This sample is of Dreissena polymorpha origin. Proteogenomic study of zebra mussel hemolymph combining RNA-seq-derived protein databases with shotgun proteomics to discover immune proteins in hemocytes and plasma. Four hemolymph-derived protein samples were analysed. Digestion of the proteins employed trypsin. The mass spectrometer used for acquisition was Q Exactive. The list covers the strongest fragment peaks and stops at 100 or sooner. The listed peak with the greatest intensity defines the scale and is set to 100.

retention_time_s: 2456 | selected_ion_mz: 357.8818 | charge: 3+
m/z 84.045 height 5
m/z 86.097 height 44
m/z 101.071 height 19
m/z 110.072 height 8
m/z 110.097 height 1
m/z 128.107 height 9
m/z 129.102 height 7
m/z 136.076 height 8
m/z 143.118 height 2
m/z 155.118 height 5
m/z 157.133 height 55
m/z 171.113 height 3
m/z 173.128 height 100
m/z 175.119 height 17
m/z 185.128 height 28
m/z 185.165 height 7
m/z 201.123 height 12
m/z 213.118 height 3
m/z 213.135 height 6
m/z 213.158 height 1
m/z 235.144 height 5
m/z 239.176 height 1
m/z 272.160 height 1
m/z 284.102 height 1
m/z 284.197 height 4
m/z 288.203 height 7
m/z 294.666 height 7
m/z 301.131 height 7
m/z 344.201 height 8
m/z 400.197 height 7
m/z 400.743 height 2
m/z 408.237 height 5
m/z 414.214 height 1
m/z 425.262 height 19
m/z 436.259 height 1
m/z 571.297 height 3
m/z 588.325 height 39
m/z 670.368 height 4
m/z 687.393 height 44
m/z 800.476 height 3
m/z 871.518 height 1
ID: TVAIVYHIR - 99%
Mods: none
Formula: C50H82N14O12
Precursor error: -0.1 ppm
Backbone bonds with an ion: 7 of 8
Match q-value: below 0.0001
Species: Dreissena polymorpha
Order taken from the database: T1-V2
Annotation: y1 175.119 | y2 288.203 | y3 425.262 | y3++ 213.135 | y4 588.325 | y4++ 294.666 | y5 687.393 | y5++ 344.201 | y6 800.476 | y6++ 400.743 | y7 871.518 | y7++ 436.259 | b2 201.123 | b3 272.160 | y3-NH3 408.237 | y4-NH3 571.297 | y5-NH3 670.368 | a2 173.128 | int VA-CO 143.118 | int AI-CO 157.133 | int VA 171.113 | int AI 185.128 | int IV-CO 185.165 | int IV 213.158 | int VAI 284.197 | int YH 301.131 | int VYH 400.197 | int YHI 414.214 | L/I immonium 86.097 | H immonium 110.072 | Y immonium 136.076